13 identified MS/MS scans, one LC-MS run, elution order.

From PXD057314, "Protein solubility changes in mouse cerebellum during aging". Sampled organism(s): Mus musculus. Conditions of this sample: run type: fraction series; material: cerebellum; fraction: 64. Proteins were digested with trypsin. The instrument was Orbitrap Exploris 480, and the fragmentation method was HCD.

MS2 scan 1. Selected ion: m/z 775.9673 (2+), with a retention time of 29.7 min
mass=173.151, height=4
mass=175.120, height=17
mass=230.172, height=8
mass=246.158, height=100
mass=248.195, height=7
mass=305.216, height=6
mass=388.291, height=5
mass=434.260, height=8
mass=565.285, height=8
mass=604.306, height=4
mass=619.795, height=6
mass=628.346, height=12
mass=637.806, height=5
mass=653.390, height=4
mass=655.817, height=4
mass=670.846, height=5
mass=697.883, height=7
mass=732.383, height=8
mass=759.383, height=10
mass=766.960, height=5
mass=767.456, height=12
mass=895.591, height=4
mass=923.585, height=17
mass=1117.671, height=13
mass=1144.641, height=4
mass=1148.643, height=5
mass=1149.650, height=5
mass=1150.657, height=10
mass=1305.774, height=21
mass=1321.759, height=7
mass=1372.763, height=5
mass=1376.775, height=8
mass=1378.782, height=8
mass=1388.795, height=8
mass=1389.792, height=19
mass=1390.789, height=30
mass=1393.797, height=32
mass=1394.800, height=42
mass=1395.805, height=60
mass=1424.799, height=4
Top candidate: [+304.2071]-EGK[+304.2071]PAVDAR - very likely
Explained intensity: 40% | Protein's organism: Mus musculus | Stretches of unproven order: G2-K3, P4-D7
Peak assignments: [(246.158, "y2"), (1305.774, "b7"), (923.585, "b3"), (175.120, "y1"), (1117.671, "y8"), (628.346, "y6"), (767.456, "p-NH3++"), (434.260, "b1"), (305.216, "intact tag"), (766.960, "p-H2O++"), (895.591, "a3"), (653.390, "b7++")]

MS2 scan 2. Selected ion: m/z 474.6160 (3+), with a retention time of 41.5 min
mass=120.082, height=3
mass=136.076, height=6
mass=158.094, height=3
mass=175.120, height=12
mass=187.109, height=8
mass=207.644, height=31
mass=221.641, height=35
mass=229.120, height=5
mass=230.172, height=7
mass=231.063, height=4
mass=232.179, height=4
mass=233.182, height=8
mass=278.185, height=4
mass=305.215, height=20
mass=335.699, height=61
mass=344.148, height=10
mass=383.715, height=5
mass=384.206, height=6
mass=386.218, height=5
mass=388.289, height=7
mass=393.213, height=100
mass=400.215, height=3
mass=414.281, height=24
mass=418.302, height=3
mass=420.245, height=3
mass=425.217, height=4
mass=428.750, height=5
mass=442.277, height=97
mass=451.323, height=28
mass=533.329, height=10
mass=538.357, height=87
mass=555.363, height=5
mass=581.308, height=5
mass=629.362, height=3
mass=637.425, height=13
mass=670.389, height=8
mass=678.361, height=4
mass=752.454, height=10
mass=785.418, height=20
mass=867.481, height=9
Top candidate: [+304.2071]-HLDDVSK[+304.2071] - near certain
Explained intensity: 81% | Protein's organism: Mus musculus | Stretches of unproven order: none
Peak assignments: [(393.213, "b4++"), (442.277, "b1"), (538.357, "y2"), (335.699, "b3++"), (221.641, "b1++"), (451.323, "y1"), (414.281, "a1"), (305.215, "intact tag"), (785.418, "b4"), (637.425, "y3"), (752.454, "y4"), (344.148, "LDD internal"), (867.481, "y5"), (670.389, "b3"), (187.109, "VS internal"), (384.206, "b4-H2O++"), (555.363, "b2"), (229.120, "LD internal"), (278.185, "b2++"), (231.063, "DD internal")]

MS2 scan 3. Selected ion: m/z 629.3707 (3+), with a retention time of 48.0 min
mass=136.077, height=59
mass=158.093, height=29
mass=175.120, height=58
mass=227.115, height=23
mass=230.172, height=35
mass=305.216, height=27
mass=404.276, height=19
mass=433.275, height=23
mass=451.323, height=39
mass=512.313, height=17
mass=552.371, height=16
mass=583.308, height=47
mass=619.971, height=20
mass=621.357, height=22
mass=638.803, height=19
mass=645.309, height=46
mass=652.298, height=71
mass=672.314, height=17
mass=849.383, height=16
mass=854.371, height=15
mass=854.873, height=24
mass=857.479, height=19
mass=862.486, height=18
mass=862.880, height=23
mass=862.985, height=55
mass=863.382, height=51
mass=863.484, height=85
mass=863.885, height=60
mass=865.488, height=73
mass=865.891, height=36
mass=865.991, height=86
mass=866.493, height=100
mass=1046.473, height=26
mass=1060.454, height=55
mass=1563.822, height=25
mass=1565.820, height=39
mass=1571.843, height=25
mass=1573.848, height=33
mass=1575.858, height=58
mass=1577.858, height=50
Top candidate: [+304.2071]-QTSIETDRVTK[+304.2071] - very likely
Explained intensity: 16% | Protein's organism: Mus musculus | Stretches of unproven order: T2-S3, I4-E5, T6-D7, R8-V9
Peak assignments: [(863.484, "b5"), (451.323, "y1"), (305.216, "intact tag"), (433.275, "b1"), (621.357, "b3"), (404.276, "y4++"), (512.313, "y6++"), (552.371, "y2")]

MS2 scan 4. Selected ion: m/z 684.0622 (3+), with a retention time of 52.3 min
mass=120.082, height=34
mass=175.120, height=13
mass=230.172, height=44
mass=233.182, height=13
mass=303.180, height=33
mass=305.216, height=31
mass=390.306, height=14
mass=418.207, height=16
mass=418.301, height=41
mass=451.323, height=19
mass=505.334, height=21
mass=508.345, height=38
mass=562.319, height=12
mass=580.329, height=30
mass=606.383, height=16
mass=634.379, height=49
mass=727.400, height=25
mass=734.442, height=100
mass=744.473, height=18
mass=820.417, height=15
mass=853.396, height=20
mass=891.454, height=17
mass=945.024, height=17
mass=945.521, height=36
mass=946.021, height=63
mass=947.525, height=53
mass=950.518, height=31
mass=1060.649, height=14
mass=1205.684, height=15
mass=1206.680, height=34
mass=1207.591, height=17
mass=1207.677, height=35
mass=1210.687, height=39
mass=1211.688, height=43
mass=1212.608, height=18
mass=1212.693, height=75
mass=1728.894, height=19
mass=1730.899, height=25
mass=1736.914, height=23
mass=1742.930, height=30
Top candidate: [+304.2071]-GGSQGEAVGELPRGK[+304.2071] - very likely
Explained intensity: 13% | Protein's organism: Mus musculus | Stretches of unproven order: G1-E6, G9-R13
Peak assignments: [(508.345, "y2"), (305.216, "intact tag"), (451.323, "y1"), (744.473, "y4-NH3"), (891.454, "b7"), (820.417, "b6"), (1060.649, "y7")]
Further peaks fit a co-eluting peptide: [+304.2071]-STSFQTQLGPSGHDAGR, 3+, precursor 684.02. Ions: y1 175.120, y3 303.180, y4 418.207, b3 580.329, b4 727.400, y9 853.396

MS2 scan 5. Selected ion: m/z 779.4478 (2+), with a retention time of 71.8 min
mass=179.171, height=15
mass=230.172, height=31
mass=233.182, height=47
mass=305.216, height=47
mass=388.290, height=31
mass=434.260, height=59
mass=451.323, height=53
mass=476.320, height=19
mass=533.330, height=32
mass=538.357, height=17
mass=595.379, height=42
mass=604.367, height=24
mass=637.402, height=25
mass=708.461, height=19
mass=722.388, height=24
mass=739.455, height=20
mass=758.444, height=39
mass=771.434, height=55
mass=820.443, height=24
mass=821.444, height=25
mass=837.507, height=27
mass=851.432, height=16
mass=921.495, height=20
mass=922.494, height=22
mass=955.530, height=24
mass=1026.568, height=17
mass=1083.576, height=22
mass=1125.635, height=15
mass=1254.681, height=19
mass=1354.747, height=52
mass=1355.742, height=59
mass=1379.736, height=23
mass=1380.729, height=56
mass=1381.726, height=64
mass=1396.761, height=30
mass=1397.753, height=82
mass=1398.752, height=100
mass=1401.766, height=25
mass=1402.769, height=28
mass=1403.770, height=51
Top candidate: [+304.2071]-EVASETWK[+304.2071] - near certain
Explained intensity: 24% | Protein's organism: Mus musculus | Stretches of unproven order: S4-E5
Peak assignments: [(434.260, "b1"), (451.323, "y1"), (305.216, "intact tag"), (533.330, "b2"), (637.402, "y2"), (821.444, "b5 13C"), (820.443, "b5"), (604.367, "b3"), (922.494, "b6 13C"), (921.495, "b6")]

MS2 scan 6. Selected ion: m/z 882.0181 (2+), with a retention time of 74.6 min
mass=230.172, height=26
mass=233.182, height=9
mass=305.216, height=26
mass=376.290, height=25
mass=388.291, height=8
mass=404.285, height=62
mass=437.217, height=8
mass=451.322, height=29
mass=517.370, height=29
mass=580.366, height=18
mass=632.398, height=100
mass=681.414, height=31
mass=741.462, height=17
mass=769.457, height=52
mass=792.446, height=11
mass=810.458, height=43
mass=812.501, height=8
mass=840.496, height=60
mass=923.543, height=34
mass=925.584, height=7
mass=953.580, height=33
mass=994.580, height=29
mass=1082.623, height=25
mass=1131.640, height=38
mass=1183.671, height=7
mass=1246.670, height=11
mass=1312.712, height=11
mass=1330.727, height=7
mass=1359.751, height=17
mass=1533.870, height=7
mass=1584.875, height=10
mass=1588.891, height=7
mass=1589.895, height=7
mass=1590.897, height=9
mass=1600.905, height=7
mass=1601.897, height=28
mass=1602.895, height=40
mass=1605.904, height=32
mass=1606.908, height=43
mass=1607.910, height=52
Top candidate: [+304.2071]-VIDHAIETEK[+304.2071] - near certain
Explained intensity: 71% | Protein's organism: Mus musculus | Stretches of unproven order: none
Peak assignments: [(632.398, "b3"), (404.285, "b1"), (840.496, "b5"), (769.457, "b4"), (810.458, "y4"), (1131.640, "y7"), (923.543, "y5"), (953.580, "b6"), (681.414, "y3"), (451.322, "y1"), (994.580, "y6"), (517.370, "b2"), (305.216, "intact tag"), (1082.623, "b7"), (376.290, "a1"), (580.366, "y2"), (1359.751, "y9"), (741.462, "a4"), (1312.712, "b9"), (792.446, "y4-H2O"), (1246.670, "y8"), (437.217, "IDHA internal"), (812.501, "a5"), (1183.671, "b8"), (925.584, "a6")]

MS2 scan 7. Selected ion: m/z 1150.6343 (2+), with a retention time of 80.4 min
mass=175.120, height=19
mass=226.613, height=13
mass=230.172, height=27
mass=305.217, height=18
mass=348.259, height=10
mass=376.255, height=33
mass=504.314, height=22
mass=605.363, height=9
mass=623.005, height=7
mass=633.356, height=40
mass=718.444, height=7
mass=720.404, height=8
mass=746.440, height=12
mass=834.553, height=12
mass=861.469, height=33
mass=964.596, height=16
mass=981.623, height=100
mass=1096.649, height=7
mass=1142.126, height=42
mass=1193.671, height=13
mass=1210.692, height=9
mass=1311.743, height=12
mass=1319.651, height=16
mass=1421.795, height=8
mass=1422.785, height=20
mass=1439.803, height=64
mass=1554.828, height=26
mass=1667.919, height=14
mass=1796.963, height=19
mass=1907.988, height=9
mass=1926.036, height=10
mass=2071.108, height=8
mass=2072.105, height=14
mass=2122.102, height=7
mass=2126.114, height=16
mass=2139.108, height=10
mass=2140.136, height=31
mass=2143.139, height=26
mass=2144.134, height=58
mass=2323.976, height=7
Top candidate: [+304.2071]-AQEIDQTNDFK[+304.2071]NLR - near certain
Explained intensity: 72% | Protein's organism: Mus musculus | Stretches of unproven order: K11-L13
Peak assignments: [(981.623, "y5"), (1439.803, "y9"), (1142.126, "p-NH3++"), (633.356, "b3"), (376.255, "b1"), (861.469, "b5"), (1554.828, "y10"), (504.314, "b2"), (1422.785, "y9-NH3"), (175.120, "y1"), (1796.963, "y12"), (305.217, "intact tag"), (964.596, "y5-NH3"), (1319.651, "b9"), (1667.919, "y11"), (1193.671, "y7-NH3"), (1311.743, "y8"), (746.440, "b4"), (834.553, "y4"), (348.259, "a1"), (605.363, "a3"), (1907.988, "y13-NH3"), (1210.692, "y7"), (1421.795, "y9-H2O"), (720.404, "y9++"), (1096.649, "y6"), (718.444, "a4")]

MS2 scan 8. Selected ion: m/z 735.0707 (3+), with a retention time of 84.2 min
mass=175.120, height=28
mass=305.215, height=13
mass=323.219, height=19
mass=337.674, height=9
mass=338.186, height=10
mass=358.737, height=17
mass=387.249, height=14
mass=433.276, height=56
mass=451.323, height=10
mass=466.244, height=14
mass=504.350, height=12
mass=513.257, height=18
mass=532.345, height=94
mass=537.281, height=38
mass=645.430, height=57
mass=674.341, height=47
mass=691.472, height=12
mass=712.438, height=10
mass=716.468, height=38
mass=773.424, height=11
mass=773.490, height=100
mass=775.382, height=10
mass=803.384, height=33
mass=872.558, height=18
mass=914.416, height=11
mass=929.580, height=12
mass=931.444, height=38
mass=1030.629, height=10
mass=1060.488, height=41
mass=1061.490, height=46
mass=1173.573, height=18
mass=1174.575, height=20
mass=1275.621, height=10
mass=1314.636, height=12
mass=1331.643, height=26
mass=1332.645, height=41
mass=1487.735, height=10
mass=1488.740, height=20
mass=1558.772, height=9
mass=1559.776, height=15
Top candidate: [+304.2071]-QVIAGVGTLEQEHAQYR - near certain
Explained intensity: 84% | Protein's organism: Mus musculus | Stretches of unproven order: none
Peak assignments: [(773.490, "b5"), (532.345, "b2"), (645.430, "b3"), (433.276, "b1"), (674.341, "y5"), (1061.490, "y8 13C"), (1332.645, "y11 13C"), (1060.488, "y8"), (537.281, "y4"), (716.468, "b4"), (931.444, "y7"), (803.384, "y6"), (175.120, "y1"), (1331.643, "y11"), (1174.575, "y9 13C"), (1173.573, "y9"), (872.558, "b6"), (1559.776, "y14 13C"), (466.244, "y3"), (305.215, "intact tag"), (929.580, "b7"), (504.350, "a2"), (914.416, "y7-NH3"), (1487.735, "y13"), (1030.629, "b8"), (338.186, "y2"), (337.674, "y5++"), (1558.772, "y14")]

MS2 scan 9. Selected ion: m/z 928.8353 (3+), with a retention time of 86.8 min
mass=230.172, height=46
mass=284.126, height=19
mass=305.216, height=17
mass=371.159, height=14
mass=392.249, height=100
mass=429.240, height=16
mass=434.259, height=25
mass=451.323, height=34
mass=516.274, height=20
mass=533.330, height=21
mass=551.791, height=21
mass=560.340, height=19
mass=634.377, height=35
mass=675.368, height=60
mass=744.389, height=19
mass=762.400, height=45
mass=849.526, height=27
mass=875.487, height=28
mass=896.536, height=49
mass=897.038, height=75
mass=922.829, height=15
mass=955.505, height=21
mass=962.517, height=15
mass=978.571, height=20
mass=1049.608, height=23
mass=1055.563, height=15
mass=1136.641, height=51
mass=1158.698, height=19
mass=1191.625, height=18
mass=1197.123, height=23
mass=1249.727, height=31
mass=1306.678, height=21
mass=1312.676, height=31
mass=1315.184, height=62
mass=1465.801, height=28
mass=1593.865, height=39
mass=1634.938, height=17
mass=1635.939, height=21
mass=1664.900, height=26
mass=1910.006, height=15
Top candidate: [+304.2071]-SPADSLSSAAGASELSAEGAGK[+304.2071]GR - near certain
Explained intensity: 57% | Protein's organism: Mus musculus | Stretches of unproven order: P2-A3, S8-A9, G11-A12, S13-E14, G19-R24
Peak assignments: [(392.249, "b1"), (675.368, "b4"), (1136.641, "y9"), (762.400, "b5"), (1593.865, "y14"), (1249.727, "y10"), (875.487, "b6"), (1465.801, "y12"), (849.526, "y6"), (1664.900, "y15"), (1049.608, "y8"), (1197.123, "y23++"), (955.505, "y18++"), (978.571, "y7"), (744.389, "b5-H2O"), (284.126, "PAD internal"), (560.340, "b3"), (1191.625, "b10"), (305.216, "intact tag"), (1910.006, "y18"), (962.517, "b7"), (922.829, "p-H2O+++"), (1055.563, "y20++"), (371.159, "PADS internal")]

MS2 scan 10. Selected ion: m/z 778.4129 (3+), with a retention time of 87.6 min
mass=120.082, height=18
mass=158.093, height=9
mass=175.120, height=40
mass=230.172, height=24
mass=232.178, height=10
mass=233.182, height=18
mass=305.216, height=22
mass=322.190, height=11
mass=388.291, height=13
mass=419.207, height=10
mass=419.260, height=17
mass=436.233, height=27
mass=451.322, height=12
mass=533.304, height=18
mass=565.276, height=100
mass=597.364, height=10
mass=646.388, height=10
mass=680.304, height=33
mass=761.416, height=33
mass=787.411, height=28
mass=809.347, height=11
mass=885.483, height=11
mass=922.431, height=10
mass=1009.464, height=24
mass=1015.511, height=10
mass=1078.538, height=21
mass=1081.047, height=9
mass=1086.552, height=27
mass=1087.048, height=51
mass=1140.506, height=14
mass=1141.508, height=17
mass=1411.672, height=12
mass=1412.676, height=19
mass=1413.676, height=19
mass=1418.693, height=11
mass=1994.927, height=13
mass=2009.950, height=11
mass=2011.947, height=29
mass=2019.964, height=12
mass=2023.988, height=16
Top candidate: [+304.2071]-NNLDK[+304.2071]MSIEDENFR - near certain
Explained intensity: 54% | Protein's organism: Mus musculus | Stretches of unproven order: none
Peak assignments: [(565.276, "y4"), (175.120, "y1"), (680.304, "y5"), (761.416, "b4"), (436.233, "y3"), (1009.464, "y8"), (305.216, "intact tag"), (120.082, "immonium F"), (533.304, "b2"), (1141.508, "y9 13C"), (419.260, "b1"), (1140.506, "y9"), (809.347, "y6"), (322.190, "y2"), (419.207, "y3-NH3"), (922.431, "y7"), (597.364, "b5++"), (646.388, "b3"), (158.093, "y1-NH3")]

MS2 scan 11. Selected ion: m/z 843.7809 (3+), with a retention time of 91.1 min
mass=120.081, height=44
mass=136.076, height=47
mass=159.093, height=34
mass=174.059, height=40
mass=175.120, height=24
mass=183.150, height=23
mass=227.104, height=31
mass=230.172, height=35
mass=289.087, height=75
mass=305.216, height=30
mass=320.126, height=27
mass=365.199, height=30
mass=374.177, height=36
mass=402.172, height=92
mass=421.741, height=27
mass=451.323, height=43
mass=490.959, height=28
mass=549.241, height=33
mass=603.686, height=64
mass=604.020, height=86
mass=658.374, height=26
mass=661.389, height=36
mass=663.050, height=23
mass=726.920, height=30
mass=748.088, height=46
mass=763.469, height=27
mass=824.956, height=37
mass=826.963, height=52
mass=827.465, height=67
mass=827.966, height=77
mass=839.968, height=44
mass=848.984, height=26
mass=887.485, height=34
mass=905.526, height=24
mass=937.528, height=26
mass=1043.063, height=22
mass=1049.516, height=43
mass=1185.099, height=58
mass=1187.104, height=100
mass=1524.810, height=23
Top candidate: [+42.0106]-MDLFGDLPEPERAPRPSAGK[+304.2071] - very likely
Explained intensity: 31% | Protein's organism: Mus musculus | Stretches of unproven order: G5-R15, P16-G19
Peak assignments: [(402.172, "b3"), (289.087, "b2"), (120.081, "immonium F"), (839.968, "y13-NH3++"), (451.323, "y1"), (174.059, "b1"), (374.177, "a3"), (549.241, "b4"), (305.216, "intact tag"), (726.920, "y11-NH3++"), (763.469, "y5"), (320.126, "FGD internal")]

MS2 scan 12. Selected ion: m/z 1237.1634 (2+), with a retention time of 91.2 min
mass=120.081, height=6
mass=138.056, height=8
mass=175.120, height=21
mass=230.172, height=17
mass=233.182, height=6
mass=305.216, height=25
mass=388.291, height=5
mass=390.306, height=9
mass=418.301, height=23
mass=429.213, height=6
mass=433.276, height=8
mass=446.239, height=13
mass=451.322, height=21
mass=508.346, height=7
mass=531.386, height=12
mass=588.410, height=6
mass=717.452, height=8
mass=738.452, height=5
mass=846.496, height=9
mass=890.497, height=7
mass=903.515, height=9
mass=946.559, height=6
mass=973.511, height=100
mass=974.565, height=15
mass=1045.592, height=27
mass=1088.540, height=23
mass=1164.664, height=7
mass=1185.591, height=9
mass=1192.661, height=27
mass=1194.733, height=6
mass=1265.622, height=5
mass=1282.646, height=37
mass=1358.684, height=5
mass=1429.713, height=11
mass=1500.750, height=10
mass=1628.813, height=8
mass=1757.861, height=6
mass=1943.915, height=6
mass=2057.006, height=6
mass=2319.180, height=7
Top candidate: [+304.2071]-LLGEEGAAFPPNGAGVSGVPSSR - near certain
Explained intensity: 56% | Protein's organism: Mus musculus | Stretches of unproven order: P10-N12, G13-V19, P20-S22
Peak assignments: [(973.511, "y11"), (1045.592, "b8"), (1192.661, "b9"), (305.216, "intact tag"), (418.301, "b1"), (175.120, "y1"), (446.239, "y4"), (531.386, "b2"), (903.515, "b6"), (390.306, "a1"), (846.496, "b5"), (717.452, "b4"), (1164.664, "a9"), (429.213, "y4-NH3"), (588.410, "b3"), (120.081, "immonium F")]

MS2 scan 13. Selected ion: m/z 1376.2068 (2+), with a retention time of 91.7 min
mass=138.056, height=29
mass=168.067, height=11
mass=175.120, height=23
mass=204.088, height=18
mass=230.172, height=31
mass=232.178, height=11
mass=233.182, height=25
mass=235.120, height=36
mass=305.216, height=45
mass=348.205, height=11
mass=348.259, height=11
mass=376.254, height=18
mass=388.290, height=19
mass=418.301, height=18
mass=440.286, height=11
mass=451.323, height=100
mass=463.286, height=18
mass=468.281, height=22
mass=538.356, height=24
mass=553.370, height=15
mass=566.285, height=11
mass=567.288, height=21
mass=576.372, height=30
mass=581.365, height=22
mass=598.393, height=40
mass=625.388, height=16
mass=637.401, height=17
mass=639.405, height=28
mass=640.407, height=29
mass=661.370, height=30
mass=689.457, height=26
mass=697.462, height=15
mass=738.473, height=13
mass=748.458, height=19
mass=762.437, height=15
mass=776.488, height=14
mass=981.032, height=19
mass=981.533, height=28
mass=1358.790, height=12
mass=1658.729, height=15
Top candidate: [+304.2071]-ASLLSFQDEEEENEEVFK[+304.2071] - very likely
Explained intensity: 37% | Protein's organism: Mus musculus | Stretches of unproven order: F6-E15
Peak assignments: [(451.323, "y1"), (305.216, "intact tag"), (598.393, "y2"), (576.372, "b3"), (689.457, "b4"), (581.365, "y2-NH3"), (376.254, "b1"), (463.286, "b2"), (697.462, "y3"), (776.488, "b5"), (348.259, "a1")]